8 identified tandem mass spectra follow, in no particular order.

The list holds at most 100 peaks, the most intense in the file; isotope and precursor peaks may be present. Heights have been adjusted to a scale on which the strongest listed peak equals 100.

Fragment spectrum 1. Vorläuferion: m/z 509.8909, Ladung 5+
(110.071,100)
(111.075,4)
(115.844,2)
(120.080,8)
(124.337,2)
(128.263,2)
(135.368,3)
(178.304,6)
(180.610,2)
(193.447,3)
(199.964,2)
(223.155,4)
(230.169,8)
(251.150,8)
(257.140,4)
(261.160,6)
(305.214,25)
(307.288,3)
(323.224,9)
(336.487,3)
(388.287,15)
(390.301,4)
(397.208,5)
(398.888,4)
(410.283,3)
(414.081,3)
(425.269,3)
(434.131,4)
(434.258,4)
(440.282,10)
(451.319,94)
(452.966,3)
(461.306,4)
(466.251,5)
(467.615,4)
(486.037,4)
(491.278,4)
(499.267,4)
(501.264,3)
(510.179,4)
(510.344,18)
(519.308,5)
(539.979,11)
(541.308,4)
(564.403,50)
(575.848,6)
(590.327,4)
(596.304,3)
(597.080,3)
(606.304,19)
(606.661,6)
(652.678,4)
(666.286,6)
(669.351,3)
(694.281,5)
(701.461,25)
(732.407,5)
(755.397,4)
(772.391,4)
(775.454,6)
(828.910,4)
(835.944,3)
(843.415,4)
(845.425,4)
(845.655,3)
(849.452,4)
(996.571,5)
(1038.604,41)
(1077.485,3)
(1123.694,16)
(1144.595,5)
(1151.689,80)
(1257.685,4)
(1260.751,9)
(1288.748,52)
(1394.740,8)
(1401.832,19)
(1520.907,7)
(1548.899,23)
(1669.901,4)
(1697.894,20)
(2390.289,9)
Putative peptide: [+304.2071]-EGDK[+304.2071]LHLFC[+45.9877]FHLK[+304.2071] (90%)
Measured neutral mass: 2544.418 Da
Matched peaks: 451.319 y1 +K[+304.2071], 564.403 y2 +L, 701.461 y3 +H, 499.267 y5²⁺ +C[+45.9877]F, 1144.595 y6 +F, 1257.685 y7 +L, 1394.740 y8 +H, 434.258 b1 +[+304.2071]-E, 491.278 b2 +G, 606.304 b3 +D, 1038.604 b4 +K[+304.2071], 1151.689 b5 +L, 1288.748 b6 +H, 1401.832 b7 +L, 1548.899 b8 +F, 1697.894 b9 +C[+45.9877], 849.452 b9²⁺, 1123.694 a5, 1260.751 a6, 1520.907 a8, 1669.901 a9, 223.155 int. LH-CO, 251.150 int. LH, 261.160 int. LF, 434.131 int. C[+45.9877]FH, 110.071 immonium H, 120.080 immonium F, 305.214 whole tag, 111.075 immonium H M+1

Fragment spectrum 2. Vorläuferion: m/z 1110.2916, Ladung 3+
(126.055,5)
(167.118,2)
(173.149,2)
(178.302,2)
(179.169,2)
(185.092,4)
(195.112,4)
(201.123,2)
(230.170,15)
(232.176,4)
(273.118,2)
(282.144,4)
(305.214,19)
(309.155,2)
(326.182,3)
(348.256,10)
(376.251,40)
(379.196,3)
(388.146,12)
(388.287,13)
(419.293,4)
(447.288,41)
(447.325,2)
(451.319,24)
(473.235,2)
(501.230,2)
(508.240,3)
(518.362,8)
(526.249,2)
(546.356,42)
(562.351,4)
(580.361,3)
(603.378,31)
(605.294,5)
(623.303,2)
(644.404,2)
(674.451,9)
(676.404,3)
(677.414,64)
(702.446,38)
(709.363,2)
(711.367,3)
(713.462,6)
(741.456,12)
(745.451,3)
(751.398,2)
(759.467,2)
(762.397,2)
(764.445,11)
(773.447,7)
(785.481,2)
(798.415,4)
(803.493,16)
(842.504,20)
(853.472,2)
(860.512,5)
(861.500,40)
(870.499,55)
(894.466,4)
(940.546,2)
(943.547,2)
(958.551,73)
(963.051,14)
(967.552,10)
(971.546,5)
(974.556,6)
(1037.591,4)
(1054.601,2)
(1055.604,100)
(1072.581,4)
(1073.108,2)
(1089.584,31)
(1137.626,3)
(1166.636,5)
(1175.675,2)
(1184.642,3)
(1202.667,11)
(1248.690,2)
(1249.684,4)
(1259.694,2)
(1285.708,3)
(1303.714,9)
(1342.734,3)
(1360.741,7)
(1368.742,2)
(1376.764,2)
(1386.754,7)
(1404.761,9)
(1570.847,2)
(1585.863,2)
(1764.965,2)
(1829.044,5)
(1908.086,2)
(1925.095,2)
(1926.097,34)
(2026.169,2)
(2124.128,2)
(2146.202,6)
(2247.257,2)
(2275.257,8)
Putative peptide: (tmtpro)-AAVGVTGNDITTPPNK(tmtpro)EPPPSPEK(tmtpro) (99%)
Calculated mass: 3327.8496 Da
Bonds covered: 20 of 23
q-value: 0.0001
Measured neutral mass: 3327.853 Da
Order not fixed by the main ion series: P13-K16
Matched peaks: 451.319 y1 +K(tmtpro), 580.361 y2 +E, 677.414 y3 +P, 764.445 y4 +S, 861.500 y5 +P, 958.551 y6 +P, 1055.604 y7 +P, 1184.642 y8 +E, 1925.095 y12, 963.051 y12²⁺, 376.251 b1 +(tmtpro)-A, 447.288 b2 +A, 546.356 b3 +V, 603.378 b4 +G, 702.446 b5 +V, 803.493 b6 +T, 860.512 b7 +G, 974.556 b8 +N, 1089.584 b9 +D, 1202.667 b10 +I, 1303.714 b11 +T, 1404.761 b12 +T, 1073.108 b16²⁺, 1137.626 b17²⁺ +E, 562.351 y2-H2O, 940.546 y6-H2O, 1037.591 y7-H2O, 1166.636 y8-H2O, 785.481 b6-H2O, 842.504 b7-H2O, 1285.708 b11-H2O, 1386.754 b12-H2O, 348.256 a1, 419.293 a2, 518.362 a3, 674.451 a5, 1376.764 a12, 167.118 int. PP-CO, 185.092 int. PS, 195.112 int. PP, 201.123 int. VT, 273.118 int. TGN, 282.144 int. PPS, 309.155 int. PPN, 379.196 int. PPPS, 388.146 int. TGND, 508.240 int. PPSPE, 605.294 int. PPPSPE, 644.404 int. PNK(tmtpro), 741.456 int. PPNK(tmtpro), 773.447 int. PNK(tmtpro)E, 870.499 int. PPNK(tmtpro)E, 967.552 int. PPNK(tmtpro)EP, 305.214 whole tag

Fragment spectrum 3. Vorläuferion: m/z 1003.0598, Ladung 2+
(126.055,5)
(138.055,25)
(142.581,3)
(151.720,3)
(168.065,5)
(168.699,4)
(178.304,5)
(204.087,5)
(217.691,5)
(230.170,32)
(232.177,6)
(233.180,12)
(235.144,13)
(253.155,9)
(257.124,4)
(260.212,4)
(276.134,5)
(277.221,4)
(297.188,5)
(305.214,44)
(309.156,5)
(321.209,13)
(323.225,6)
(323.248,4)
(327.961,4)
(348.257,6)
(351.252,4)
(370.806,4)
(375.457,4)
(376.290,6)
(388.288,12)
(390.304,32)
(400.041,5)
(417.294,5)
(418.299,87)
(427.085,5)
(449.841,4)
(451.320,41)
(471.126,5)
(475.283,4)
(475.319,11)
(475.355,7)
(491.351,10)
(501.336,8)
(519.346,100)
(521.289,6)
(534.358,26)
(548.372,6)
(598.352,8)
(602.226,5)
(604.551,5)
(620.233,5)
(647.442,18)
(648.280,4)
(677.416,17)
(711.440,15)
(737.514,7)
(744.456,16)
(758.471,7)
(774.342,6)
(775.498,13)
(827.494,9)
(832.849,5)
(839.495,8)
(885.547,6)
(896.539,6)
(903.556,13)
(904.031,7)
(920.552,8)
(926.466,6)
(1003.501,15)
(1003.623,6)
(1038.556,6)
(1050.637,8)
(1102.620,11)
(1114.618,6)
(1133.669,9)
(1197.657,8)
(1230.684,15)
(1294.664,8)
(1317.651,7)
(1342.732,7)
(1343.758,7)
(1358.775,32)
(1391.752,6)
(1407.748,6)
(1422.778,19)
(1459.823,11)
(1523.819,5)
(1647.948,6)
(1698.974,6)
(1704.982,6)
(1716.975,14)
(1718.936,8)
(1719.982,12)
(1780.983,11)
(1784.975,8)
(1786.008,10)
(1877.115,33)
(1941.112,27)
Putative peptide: (tmtpro)-LTPQM(ox)FQQLM(ox)K(tmtpro) (99%)
Calculated mass: 2004.1033 Da
Bonds covered: 9 of 10
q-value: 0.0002
Measured neutral mass: 2004.105 Da
Order not fixed by the main ion series: P3-Q4
Matched peaks: 451.320 y1 +K(tmtpro), 598.352 y2 +M(ox), 711.440 y3 +L, 839.495 y4 +Q, 1114.618 y6 +FQ, 418.299 b1 +(tmtpro)-L, 519.346 b2 +T, 744.456 b4 +PQ, 1038.556 b6 +M(ox)F, 1294.664 b8 +QQ, 1407.748 b9 +L, 534.358 y2-CH4SO, 647.442 y3-CH4SO, 775.498 y4-CH4SO, 903.556 y5-CH4SO, 1197.657 y7-CH4SO, 1523.819 y10-CH4SO, 501.336 b2-H2O, 827.494 b5-CH4SO, 1102.620 b7-CH4SO, 1343.758 b9-CH4SO, 390.304 a1, 491.351 a2, 648.280 int. PQM(ox)FQ, 305.214 whole tag

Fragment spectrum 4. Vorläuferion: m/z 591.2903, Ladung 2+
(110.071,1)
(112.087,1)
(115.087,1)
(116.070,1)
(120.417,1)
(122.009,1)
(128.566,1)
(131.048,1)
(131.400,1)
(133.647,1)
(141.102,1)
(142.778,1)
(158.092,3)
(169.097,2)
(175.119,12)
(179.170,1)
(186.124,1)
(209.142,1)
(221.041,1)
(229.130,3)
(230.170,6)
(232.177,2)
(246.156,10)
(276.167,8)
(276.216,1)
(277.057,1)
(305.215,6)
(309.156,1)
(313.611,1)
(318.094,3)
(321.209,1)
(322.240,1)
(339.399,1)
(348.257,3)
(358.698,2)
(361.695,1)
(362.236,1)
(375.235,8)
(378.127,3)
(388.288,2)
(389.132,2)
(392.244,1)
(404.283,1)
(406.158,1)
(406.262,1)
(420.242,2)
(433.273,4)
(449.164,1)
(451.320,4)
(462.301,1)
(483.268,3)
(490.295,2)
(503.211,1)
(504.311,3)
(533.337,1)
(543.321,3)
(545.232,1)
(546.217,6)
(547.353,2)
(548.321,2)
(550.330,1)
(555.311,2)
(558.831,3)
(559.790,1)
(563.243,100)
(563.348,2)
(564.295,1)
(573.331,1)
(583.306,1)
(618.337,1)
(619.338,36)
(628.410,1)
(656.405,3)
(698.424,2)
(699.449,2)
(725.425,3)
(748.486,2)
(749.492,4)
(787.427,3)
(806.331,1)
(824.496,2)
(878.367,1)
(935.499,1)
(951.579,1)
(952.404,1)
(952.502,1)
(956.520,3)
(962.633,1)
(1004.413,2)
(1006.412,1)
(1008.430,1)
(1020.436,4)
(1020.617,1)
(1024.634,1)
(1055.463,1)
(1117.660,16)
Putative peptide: [+304.2071]-AGADPAC[+45.9877]AR (90%)
Measured neutral mass: 1180.566 Da
Matched peaks: 175.119 y1 +R, 246.156 y2 +A, 563.243 y5 +PAC[+45.9877], 806.331 y8 +GAD, 433.273 b2 +[+304.2071]-AG, 504.311 b3 +A, 619.338 b4 +D, 787.427 b6 +PA, 158.092 y1-NH3, 229.130 y2-NH3, 378.127 y3-NH3, 449.164 y4-NH3, 546.217 y5-NH3, 348.257 a1, 141.102 int. PA-CO, 169.097 int. PA, 221.041 int. AC[+45.9877], 318.094 int. PAC[+45.9877], 389.132 int. PAC[+45.9877]A, 112.087 immonium R-NH3, 305.215 whole tag

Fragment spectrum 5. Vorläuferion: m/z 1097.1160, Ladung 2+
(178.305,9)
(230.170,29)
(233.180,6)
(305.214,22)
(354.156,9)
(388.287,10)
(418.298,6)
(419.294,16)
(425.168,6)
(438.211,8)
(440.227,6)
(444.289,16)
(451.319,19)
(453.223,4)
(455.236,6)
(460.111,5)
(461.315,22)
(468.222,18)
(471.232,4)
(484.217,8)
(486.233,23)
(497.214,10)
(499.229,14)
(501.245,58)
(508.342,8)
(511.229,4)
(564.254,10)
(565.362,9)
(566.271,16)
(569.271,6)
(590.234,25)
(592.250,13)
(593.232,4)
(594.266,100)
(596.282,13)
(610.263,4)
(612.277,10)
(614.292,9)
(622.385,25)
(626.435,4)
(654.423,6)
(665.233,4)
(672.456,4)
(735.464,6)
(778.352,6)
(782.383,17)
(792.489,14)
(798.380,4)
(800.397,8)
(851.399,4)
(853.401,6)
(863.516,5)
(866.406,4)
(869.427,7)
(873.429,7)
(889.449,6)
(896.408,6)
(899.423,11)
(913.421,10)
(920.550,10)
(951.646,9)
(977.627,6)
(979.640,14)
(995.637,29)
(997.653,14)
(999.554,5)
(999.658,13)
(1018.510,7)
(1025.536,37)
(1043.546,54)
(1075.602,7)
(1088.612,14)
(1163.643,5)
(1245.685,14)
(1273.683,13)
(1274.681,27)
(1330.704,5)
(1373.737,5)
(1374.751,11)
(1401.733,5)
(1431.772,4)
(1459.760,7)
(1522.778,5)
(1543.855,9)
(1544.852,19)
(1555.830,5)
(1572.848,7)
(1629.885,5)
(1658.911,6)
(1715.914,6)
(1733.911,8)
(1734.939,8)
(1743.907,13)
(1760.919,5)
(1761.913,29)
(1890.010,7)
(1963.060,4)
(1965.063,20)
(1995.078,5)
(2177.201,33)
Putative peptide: (tmtpro)-RPITGGSGGGEGAGLGGGK(tmtpro) (90%)
Calculated mass: 2192.2159 Da
Bonds covered: 11 of 18
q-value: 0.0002
Measured neutral mass: 2192.217 Da
Order not fixed by the main ion series: P2-I3, T4-G8, G9-E11
Matched peaks: 451.319 y1 +K(tmtpro), 508.342 y2 +G, 565.362 y3 +G, 622.385 y4 +G, 735.464 y5 +L, 792.489 y6 +G, 920.550 y8 +GA, 1163.643 y11 +GGE, 1522.778 y16, 461.315 b1 +(tmtpro)-R, 1273.683 b11, 1330.704 b12 +G, 1401.733 b13 +A, 654.423 b3-NH3, 1245.685 a11, 1373.737 a13, 1088.612 precursor-NH3²⁺, 305.214 whole tag

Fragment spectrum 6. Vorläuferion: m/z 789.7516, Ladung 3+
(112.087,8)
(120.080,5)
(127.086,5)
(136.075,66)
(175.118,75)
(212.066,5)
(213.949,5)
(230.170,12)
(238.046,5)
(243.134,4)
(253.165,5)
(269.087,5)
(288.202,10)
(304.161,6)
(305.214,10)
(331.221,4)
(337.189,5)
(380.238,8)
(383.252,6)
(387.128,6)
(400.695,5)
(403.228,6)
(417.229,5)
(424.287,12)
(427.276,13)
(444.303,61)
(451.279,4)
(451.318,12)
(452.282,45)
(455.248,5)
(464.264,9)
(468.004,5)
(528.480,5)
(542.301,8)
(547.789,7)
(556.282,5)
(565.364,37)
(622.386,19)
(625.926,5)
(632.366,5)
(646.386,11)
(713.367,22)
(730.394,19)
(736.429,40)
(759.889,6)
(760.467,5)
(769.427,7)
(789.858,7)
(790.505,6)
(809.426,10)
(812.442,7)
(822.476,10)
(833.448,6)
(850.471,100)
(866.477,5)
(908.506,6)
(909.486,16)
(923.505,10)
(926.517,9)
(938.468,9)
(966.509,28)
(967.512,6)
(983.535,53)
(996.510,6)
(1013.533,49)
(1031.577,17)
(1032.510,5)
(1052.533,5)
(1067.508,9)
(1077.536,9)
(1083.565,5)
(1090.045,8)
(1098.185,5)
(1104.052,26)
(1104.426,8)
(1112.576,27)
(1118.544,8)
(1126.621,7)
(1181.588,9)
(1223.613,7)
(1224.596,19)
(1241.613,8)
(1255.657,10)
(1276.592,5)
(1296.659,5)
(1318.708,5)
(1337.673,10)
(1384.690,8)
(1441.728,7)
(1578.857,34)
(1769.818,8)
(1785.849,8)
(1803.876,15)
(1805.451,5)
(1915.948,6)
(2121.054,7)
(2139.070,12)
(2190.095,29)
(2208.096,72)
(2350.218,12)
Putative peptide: (tmtpro)-FLGNNYLEEGPVGNDIRR (99%)
Calculated mass: 2366.2303 Da
Bonds covered: 15 of 17
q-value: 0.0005
Measured neutral mass: 2366.233 Da
Order not fixed by the main ion series: P11-V12, N14-D15
Matched peaks: 175.118 y1 +R, 331.221 y2 +R, 444.303 y3 +I, 337.189 y5²⁺ +ND, 730.394 y6 +G, 926.517 y8 +PV, 983.535 y9 +G, 1112.576 y10 +E, 1241.613 y11 +E, 1915.948 y17, 452.282 b1 +(tmtpro)-F, 565.364 b2 +L, 622.386 b3 +G, 736.429 b4 +N, 850.471 b5 +N, 1013.533 b6 +Y, 1126.621 b7 +L, 1255.657 b8 +E, 1384.690 b9 +E, 1441.728 b10 +G, 427.276 y3-NH3, 542.301 y4-NH3, 713.367 y6-NH3, 812.442 y7-NH3, 908.506 y8-H2O, 909.486 y8-NH3, 455.248 y8-NH3²⁺, 966.509 y9-NH3, 547.789 y10-H2O²⁺, 1223.613 y11-H2O, 1224.596 y11-NH3, 1337.673 y12-NH3, 1785.849 y16-NH3, 833.448 b5-NH3, 996.510 b6-NH3, 424.287 a1, 822.476 a5, 243.134 int. LE, 112.087 immonium R-NH3, 120.080 immonium F, 136.075 immonium Y, 305.214 whole tag, 967.512 y9-NH3 M+1

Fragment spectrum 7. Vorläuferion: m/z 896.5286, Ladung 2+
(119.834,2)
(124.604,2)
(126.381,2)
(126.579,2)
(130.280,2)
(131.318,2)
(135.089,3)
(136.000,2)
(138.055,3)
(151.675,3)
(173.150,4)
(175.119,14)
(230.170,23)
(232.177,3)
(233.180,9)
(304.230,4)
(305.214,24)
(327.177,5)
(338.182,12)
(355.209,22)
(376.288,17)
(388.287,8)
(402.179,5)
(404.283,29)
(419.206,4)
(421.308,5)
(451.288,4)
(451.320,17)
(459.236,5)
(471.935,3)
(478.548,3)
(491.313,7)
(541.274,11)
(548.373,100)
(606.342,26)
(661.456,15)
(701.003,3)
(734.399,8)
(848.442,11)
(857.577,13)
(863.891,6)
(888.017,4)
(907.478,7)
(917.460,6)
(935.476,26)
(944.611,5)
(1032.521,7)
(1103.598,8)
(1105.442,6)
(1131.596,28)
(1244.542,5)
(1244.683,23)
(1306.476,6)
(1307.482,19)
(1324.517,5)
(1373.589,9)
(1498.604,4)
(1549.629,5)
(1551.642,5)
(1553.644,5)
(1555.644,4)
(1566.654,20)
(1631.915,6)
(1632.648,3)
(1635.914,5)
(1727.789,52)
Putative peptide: (tmtpro)-VSDQNSPVLPK(tmtpro) (99%)
Calculated mass: 1791.0387 Da
Bonds covered: 10 of 10
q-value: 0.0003
Measured neutral mass: 1791.043 Da
Order not fixed by the main ion series: none
Matched peaks: 451.320 y1 +K(tmtpro), 548.373 y2 +P, 661.456 y3 +L, 857.577 y5 +PV, 944.611 y6 +S, 404.283 b1 +(tmtpro)-V, 491.313 b2 +S, 606.342 b3 +D, 734.399 b4 +Q, 848.442 b5 +N, 935.476 b6 +S, 1032.521 b7 +P, 1131.596 b8 +V, 1244.683 b9 +L, 917.460 b6-H2O, 376.288 a1, 907.478 a6, 1103.598 a8, 888.017 precursor-NH3²⁺, 305.214 whole tag

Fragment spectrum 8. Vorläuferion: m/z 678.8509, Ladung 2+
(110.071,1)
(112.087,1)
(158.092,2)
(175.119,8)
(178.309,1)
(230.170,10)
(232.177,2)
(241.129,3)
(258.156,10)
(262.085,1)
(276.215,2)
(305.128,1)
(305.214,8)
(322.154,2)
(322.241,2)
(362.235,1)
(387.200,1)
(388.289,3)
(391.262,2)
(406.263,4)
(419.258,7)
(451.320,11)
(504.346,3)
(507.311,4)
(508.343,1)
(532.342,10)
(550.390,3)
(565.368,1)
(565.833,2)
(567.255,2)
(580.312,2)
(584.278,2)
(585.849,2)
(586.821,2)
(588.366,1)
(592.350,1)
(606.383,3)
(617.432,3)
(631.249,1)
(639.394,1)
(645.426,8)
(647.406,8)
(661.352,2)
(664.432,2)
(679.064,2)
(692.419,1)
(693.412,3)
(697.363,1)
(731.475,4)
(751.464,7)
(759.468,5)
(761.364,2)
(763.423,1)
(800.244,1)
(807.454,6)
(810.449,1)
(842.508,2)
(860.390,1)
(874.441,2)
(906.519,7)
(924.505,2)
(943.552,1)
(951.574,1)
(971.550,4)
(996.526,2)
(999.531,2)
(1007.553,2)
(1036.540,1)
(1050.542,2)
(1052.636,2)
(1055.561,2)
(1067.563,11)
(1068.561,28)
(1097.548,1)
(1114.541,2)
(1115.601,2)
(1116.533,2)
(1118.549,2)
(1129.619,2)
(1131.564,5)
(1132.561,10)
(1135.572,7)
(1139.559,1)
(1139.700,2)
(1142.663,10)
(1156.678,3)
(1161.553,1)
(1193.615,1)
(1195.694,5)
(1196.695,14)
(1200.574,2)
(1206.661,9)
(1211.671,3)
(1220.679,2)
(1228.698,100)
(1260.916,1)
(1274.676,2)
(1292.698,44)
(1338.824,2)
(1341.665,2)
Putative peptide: (tmtpro)-NLINM(ox)EM(ox)R (90%)
Calculated mass: 1355.6862 Da
Bonds covered: 6 of 7
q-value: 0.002
Measured neutral mass: 1355.687 Da
Order not fixed by the main ion series: M5-E6
Matched peaks: 175.119 y1 +R, 322.154 y2 +M(ox), 419.258 b1 +(tmtpro)-N, 532.342 b2 +L, 645.426 b3 +I, 759.468 b4 +N, 158.092 y1-NH3, 258.156 y2-CH4SO, 305.128 y2-NH3, 387.200 y3-CH4SO, 761.364 y6-CH4SO, 874.441 y7-CH4SO, 842.508 b5-CH4SO, 971.550 b6-CH4SO, 391.262 a1, 504.346 a2, 617.432 a3, 731.475 a4, 112.087 immonium R-NH3, 305.214 whole tag

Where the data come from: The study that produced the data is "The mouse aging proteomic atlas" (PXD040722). The biological source of the sample is Mus musculus. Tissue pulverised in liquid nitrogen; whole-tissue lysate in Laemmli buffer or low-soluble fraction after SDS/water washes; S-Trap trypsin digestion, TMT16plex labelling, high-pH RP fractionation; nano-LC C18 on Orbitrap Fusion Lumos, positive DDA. The protease used was trypsin. The spectra were recorded on Orbitrap Fusion Lumos.